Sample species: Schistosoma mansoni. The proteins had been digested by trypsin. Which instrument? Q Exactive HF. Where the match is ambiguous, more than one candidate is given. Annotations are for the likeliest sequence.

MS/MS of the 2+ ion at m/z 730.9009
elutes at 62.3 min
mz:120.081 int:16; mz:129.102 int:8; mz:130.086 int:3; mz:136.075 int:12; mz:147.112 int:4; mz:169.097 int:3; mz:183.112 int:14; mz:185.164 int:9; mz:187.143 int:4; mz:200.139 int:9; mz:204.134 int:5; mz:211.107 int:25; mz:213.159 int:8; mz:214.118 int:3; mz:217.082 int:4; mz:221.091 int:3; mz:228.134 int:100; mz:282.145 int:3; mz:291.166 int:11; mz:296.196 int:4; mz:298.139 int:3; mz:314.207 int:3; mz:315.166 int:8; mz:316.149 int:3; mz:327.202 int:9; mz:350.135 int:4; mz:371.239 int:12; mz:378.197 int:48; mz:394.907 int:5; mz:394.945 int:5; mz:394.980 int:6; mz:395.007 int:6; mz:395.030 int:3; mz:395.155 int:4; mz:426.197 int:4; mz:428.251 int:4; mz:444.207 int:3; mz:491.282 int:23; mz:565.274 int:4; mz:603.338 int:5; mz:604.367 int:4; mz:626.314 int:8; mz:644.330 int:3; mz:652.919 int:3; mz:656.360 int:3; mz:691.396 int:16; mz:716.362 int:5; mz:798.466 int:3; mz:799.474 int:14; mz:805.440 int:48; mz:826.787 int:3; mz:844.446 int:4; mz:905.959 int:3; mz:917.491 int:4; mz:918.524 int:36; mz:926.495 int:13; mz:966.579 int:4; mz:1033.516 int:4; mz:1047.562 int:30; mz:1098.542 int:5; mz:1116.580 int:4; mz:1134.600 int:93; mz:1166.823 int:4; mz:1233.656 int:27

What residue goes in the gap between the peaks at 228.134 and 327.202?
Gap: 99.068 | Match: valine (V) | Residue mass: 99.068

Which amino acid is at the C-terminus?
It is lysine (K).

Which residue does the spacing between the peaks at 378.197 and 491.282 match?
The two peaks differ by 113.085; this matches leucine or isoleucine (L/I), residue mass 113.084.

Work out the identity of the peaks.
147.112 → y1 +K
204.134 → y2 +G
291.166 → y3 +S
378.197 → y4 +S
491.282 → y5 +I
604.367 → y6 +L
691.396 → y7 +S
805.440 → y8 +N
918.524 → y9 +I
1047.562 → y10 +E
1134.600 → y11 +S
1233.656 → y12 +V
228.134 → b2 +LN
327.202 → b3 +V
656.360 → b6 +SEI
129.102 → y1-H2O
130.086 → y1-NH3
1116.580 → y11-H2O
211.107 → b2-NH3
200.139 → a2
214.118 → int. NV
217.082 → int. SE
296.196 → int. SLI-H2O
298.139 → int. VSE-H2O
314.207 → int. SLI
315.166 → int. INS
316.149 → int. VSE
428.251 → int. INSL
444.207 → int. SEIN

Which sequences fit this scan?
- LNVSEINSLISSGK | 0.99

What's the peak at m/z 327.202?
The m/z 327.202 peak is b3, meaning the first 3 residues (LNV), charge 1+.

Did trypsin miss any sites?
There are none.